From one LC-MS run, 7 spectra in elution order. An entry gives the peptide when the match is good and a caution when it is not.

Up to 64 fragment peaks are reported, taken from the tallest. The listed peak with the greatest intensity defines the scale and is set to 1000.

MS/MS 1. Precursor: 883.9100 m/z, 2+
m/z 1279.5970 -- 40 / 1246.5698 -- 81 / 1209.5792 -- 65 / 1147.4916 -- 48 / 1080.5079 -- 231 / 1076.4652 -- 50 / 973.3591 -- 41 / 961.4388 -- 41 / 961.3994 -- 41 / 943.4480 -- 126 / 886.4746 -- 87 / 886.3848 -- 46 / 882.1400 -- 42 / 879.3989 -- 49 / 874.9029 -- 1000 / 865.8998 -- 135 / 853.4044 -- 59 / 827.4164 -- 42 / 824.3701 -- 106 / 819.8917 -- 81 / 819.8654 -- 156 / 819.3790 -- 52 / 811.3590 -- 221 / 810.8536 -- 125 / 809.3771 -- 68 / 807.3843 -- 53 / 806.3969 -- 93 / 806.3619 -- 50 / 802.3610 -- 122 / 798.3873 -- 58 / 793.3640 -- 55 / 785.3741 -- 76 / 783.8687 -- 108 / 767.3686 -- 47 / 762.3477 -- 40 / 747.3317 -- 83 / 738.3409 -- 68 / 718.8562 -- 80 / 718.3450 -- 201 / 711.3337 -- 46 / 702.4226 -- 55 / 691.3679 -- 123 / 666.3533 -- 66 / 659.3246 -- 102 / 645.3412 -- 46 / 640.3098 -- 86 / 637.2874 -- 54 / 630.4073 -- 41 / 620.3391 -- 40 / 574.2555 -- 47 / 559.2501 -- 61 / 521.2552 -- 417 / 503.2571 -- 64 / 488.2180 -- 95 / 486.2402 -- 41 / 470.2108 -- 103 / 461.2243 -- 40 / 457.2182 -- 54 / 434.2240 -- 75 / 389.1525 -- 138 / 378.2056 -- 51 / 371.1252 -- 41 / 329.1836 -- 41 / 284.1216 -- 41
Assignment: EAMGVAQHHDAVSGTEK
Conf.: 0.99
Bond coverage: 14 of 16 | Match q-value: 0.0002 | Specificity: one end was not made by the enzyme
Peaks accounted for: {"434.2240": "y4", "521.2552": "y5", "691.3679": "y7", "806.3969": "y8", "943.4480": "y9", "1080.5079": "y10", "1279.5970": "y12", "640.3098": "y12++", "718.3450": "y14++", "783.8687": "y15++", "819.3790": "y16++", "389.1525": "b4", "488.2180": "b5", "559.2501": "b6", "824.3701": "b8", "961.4388": "b9", "1076.4652": "b10", "1147.4916": "b11", "574.2555": "b11++", "1246.5698": "b12", "810.8536": "b16++", "470.2108": "b5-H2O", "806.3619": "b8-H2O", "874.9029": "prec-H2O++", "811.3590": "b16++ isotope"}

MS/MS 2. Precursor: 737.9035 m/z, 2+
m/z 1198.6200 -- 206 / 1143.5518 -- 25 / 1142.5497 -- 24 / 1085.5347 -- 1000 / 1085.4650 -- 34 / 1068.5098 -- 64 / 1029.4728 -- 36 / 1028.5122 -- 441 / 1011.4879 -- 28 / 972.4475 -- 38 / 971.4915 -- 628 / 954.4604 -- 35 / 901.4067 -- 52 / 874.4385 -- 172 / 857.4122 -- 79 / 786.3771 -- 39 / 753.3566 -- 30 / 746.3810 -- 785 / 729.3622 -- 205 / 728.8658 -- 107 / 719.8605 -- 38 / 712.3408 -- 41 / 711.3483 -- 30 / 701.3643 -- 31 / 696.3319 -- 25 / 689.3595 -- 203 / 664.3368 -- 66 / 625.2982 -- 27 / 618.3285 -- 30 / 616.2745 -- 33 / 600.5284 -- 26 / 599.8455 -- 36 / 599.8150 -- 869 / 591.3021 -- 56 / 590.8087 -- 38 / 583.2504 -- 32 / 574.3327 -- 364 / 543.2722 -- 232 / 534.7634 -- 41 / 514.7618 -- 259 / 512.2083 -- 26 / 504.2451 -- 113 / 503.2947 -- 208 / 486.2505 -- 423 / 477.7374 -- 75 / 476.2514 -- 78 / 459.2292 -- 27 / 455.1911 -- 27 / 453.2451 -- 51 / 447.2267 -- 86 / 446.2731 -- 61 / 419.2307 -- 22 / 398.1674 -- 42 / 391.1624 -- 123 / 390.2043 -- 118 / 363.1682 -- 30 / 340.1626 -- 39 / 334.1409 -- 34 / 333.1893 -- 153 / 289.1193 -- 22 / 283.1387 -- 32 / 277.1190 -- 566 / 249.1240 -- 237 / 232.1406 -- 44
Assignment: FKIGGPQGDAGLTGR as its M+1 isotope
Conf.: 0.99
Bond coverage: 12 of 14 | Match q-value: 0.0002 | Source protein: Methionine adenosyltransferase (JYZ213_LOCUS45022, A0A815VD38)
Peaks accounted for: {"232.1406": "y2", "333.1893": "y3", "574.3327": "y6", "689.3595": "y7", "746.3810": "y8", "874.4385": "y9", "1085.5347": "y12", "543.2722": "y12++", "1198.6200": "y13", "599.8150": "y13++", "446.2731": "b4", "503.2947": "b5", "971.4915": "b10", "486.2505": "b10++", "1028.5122": "b11", "514.7618": "b11++", "729.3622": "y8-NH3", "857.4122": "y9-NH3", "1068.5098": "y12-NH3", "534.7634": "y12-NH3++", "590.8087": "y13-H2O++", "591.3021": "y13-NH3++", "954.4604": "b10-NH3", "477.7374": "b10-NH3++", "1011.4879": "b11-NH3", "283.1387": "int(GPQ)", "340.1626": "int(GGPQ)", "398.1674": "int(PQGD)"}

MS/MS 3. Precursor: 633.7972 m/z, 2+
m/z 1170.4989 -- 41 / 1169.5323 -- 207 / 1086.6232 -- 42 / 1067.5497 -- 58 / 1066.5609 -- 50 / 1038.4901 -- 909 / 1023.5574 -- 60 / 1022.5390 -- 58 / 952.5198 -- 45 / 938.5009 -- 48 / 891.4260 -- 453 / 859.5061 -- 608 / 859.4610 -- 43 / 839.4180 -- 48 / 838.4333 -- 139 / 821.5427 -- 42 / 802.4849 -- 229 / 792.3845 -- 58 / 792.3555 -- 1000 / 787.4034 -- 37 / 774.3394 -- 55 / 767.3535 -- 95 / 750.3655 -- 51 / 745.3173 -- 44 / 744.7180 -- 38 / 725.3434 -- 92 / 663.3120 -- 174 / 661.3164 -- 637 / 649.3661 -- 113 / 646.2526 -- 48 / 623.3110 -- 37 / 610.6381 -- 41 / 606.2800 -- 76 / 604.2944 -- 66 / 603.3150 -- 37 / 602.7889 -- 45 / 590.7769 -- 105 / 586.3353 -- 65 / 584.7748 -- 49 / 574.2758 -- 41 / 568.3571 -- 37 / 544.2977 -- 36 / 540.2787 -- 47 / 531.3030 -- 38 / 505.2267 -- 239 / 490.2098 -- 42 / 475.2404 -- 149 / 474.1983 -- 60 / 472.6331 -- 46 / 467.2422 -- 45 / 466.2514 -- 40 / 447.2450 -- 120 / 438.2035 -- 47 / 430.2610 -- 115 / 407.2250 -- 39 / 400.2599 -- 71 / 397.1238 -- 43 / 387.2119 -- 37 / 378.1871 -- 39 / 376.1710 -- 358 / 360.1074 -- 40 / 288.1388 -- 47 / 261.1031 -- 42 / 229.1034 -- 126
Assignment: PMFVMGVNEDK
Conf.: 0.99
Bond coverage: 7 of 10 | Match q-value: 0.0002 | Specificity: one end was not made by the enzyme
Peaks accounted for: {"505.2267": "y4", "604.2944": "y5", "661.3164": "y6", "792.3555": "y7", "891.4260": "y8", "1038.4901": "y9", "1169.5323": "y10", "229.1034": "b2", "376.1710": "b3", "475.2404": "b4", "606.2800": "b5", "663.3120": "b6", "774.3394": "y7-H2O", "447.2450": "a4", "288.1388": "int(VMG)", "378.1871": "int(MFV)"}

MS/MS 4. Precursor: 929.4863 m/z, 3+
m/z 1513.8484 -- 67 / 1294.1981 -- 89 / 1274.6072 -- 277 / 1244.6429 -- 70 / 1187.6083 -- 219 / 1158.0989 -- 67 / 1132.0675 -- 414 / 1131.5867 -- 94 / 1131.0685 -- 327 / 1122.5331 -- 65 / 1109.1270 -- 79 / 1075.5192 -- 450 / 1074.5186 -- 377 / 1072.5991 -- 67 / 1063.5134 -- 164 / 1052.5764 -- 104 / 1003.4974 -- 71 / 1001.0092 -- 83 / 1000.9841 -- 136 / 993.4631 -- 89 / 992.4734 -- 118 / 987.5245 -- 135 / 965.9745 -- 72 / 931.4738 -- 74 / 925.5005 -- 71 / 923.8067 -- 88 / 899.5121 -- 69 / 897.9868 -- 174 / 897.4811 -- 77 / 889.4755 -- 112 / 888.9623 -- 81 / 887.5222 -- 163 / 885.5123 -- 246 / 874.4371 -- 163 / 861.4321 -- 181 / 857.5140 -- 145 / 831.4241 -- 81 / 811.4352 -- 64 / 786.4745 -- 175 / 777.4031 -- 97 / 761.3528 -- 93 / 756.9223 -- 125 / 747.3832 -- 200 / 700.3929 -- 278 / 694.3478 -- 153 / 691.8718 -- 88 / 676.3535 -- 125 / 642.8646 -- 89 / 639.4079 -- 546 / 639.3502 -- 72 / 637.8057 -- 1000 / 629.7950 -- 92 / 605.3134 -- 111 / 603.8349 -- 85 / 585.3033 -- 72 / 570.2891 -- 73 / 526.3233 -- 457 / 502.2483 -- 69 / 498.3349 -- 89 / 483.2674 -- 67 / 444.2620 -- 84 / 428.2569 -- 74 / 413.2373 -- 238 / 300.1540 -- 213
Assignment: EAVLLIFANK[Carbamidomethyl]QDLPNAMNAAEITDK
Conf.: 0.65
Peaks accounted for: {"605.3134": "y5", "676.3535": "y6", "747.3832": "y7", "861.4321": "y8", "992.4734": "y9", "1063.5134": "y10", "1274.6072": "y12", "637.8057": "y12++", "694.3478": "y13++", "1000.9841": "y18++", "1074.5186": "y19++", "1131.0685": "y20++", "1187.6083": "y21++", "300.1540": "b3", "413.2373": "b4", "526.3233": "b5", "639.4079": "b6", "786.4745": "b7", "857.5140": "b8", "642.8646": "b11++", "700.3929": "b12++", "756.9223": "b13++", "897.9868": "b16++", "1122.5331": "y20-NH3++", "691.8718": "b12-NH3++", "889.4755": "b16-NH3++", "923.8067": "prec-NH3+++"}

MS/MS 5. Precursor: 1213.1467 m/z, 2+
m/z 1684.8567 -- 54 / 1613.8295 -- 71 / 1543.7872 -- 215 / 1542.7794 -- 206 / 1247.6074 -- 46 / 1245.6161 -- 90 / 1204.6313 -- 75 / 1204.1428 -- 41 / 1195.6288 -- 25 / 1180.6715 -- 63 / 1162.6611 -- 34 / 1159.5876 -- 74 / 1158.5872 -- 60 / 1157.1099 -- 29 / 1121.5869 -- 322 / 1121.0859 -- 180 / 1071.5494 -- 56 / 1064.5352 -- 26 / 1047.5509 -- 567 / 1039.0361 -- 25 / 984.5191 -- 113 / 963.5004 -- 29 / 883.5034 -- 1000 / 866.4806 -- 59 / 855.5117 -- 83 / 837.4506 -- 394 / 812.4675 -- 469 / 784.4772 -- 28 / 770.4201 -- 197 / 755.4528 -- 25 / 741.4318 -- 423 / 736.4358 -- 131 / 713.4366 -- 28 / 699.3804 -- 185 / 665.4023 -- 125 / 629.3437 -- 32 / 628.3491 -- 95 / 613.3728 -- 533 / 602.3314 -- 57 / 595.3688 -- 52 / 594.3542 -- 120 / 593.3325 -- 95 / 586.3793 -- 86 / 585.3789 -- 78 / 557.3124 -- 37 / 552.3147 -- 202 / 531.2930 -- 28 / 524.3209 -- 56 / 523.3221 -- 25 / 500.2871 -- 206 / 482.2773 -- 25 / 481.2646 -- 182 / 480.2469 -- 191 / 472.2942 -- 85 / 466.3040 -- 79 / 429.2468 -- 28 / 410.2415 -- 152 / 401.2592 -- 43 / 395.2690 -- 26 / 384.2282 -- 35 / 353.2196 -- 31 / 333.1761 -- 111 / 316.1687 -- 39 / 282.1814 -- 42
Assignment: none found

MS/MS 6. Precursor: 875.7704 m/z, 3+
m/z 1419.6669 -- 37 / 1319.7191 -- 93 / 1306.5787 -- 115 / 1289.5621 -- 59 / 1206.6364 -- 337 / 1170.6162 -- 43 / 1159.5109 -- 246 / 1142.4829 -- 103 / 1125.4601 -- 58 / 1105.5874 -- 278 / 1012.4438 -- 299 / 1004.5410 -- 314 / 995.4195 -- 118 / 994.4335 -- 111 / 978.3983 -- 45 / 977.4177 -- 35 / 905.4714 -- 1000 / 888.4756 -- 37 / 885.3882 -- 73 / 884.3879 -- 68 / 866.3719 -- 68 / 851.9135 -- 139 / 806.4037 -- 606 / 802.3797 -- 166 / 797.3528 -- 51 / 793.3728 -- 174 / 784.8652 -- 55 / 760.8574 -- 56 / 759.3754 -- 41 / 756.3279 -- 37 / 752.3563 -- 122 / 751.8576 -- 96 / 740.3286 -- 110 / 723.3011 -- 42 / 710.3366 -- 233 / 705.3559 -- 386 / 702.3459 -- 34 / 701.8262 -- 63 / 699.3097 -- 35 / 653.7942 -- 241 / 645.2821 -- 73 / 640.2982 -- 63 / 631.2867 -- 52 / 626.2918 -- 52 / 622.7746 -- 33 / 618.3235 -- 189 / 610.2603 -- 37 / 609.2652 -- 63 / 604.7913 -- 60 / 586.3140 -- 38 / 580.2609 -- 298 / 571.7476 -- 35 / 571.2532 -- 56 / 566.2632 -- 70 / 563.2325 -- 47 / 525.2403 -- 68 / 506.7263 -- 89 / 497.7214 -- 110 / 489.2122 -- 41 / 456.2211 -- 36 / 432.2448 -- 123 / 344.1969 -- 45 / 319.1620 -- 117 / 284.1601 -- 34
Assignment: ANAGPNTNGSQFFITTVVTSWLDGK
Conf.: 0.99
Bond coverage: 17 of 24 | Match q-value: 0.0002 | Specificity: one end was not made by the enzyme
Peaks accounted for: {"319.1620": "y3", "432.2448": "y4", "618.3235": "y5", "705.3559": "y6", "806.4037": "y7", "905.4714": "y8", "1004.5410": "y9", "1105.5874": "y10", "1206.6364": "y11", "1319.7191": "y12", "525.2403": "b6", "626.2918": "b7", "740.3286": "b8", "797.3528": "b9", "884.3879": "b10", "1012.4438": "b11", "1159.5109": "b12", "1306.5787": "b13", "1419.6669": "b14", "609.2652": "b7-NH3", "723.3011": "b8-NH3", "866.3719": "b10-H2O", "994.4335": "b11-H2O", "995.4195": "b11-NH3", "1142.4829": "b12-NH3", "1289.5621": "b13-NH3", "885.3882": "b10 isotope"}

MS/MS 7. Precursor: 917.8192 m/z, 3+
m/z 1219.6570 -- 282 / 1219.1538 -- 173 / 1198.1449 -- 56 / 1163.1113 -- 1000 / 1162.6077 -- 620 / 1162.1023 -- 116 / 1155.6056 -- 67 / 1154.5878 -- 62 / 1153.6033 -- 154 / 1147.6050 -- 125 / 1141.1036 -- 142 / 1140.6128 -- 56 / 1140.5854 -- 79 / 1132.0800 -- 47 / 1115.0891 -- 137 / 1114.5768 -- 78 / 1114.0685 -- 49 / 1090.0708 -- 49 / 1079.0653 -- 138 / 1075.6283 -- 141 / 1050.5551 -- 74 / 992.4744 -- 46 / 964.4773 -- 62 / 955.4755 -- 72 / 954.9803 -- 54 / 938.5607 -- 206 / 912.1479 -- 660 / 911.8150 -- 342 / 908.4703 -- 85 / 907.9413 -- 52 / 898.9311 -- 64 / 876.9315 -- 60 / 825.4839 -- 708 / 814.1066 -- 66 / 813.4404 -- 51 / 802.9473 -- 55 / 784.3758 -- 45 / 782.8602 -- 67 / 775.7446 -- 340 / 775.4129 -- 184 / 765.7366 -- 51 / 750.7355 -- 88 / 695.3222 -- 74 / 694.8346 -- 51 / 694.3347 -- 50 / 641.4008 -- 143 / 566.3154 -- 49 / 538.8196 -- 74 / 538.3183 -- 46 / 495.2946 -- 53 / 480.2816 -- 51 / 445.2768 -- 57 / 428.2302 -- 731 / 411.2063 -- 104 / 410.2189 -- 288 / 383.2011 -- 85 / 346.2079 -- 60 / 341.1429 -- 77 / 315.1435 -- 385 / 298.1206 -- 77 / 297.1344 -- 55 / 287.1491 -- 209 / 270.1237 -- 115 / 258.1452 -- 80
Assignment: QWLPAGDVLLTM[Oxidation]IAIHLPSPVVAQK and a calcium ion in place of two protons (+37.947 Da), position not fixed by the fragments
Conf.: 0.35
Peaks accounted for: {"346.2079": "y3", "445.2768": "y4", "641.4008": "y6", "825.4839": "y8", "938.5607": "y9", "1075.6283": "y10", "538.3183": "y10++", "1162.6077": "y22++", "775.4129": "y22+++", "1219.1538": "y23++", "315.1435": "b2", "428.2302": "b3", "258.1452": "y2-NH3", "1153.6033": "y22-H2O++", "297.1344": "b2-H2O", "298.1206": "b2-NH3", "410.2189": "b3-H2O", "411.2063": "b3-NH3", "898.9311": "b16-NH3++", "954.9803": "b17-H2O++", "955.4755": "b17-NH3++", "287.1491": "a2", "911.8150": "prec-H2O+++", "912.1479": "prec-NH3+++", "480.2816": "int(PSPVV)", "495.2946": "int(PVVAQ)", "775.7446": "y22+++ isotope", "1163.1113": "y22++ isotope", "1219.6570": "y23++ isotope"}

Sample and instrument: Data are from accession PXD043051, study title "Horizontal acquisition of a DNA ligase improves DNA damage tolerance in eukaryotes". Species: Adineta vaga. Conditions of this sample: material: whole animal soluble protein extract. Proteolysis was carried out with trypsin. The spectra were recorded on timsTOF Pro.